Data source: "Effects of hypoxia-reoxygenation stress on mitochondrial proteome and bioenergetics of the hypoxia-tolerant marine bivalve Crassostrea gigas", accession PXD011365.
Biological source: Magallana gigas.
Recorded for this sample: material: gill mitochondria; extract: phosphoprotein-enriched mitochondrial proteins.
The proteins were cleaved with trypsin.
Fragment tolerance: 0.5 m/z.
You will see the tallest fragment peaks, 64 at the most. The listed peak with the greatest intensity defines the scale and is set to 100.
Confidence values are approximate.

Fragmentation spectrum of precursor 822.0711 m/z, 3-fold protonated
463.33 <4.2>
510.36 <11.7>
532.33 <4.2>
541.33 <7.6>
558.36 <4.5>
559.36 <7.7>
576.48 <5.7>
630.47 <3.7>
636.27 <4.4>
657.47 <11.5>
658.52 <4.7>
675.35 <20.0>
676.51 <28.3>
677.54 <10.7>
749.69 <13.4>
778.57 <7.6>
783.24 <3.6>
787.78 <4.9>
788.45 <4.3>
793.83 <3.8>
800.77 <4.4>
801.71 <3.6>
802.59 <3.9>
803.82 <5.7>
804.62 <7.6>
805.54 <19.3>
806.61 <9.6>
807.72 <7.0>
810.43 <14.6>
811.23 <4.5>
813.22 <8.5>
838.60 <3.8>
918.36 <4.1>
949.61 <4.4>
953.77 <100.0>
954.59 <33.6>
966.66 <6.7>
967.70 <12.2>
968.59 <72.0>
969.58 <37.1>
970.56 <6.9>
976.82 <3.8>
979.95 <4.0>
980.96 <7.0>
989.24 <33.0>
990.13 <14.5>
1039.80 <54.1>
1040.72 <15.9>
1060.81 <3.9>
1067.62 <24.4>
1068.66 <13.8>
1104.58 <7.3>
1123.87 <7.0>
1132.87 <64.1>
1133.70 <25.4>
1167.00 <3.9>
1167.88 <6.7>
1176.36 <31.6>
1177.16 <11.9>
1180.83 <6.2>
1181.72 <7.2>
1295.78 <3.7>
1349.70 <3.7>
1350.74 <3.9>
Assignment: ISGETAPLDIDWLYEHYGSAVK, fairly confident
Modifications: none
Elemental formula: C113H166N26O36
Mass error: -1.8 ppm
Share of listed intensity explained: 33%
Bond coverage: 5 of 21
Order taken from the database: G3-E4, P7-K22
Assigned peaks:
m/z 953.77: y16(2+)
m/z 989.24: y17(2+)
m/z 1039.80: y18(2+)
m/z 1132.87: y20(2+)
m/z 1176.36: y21(2+)
m/z 559.36: b6
m/z 541.33: b6-18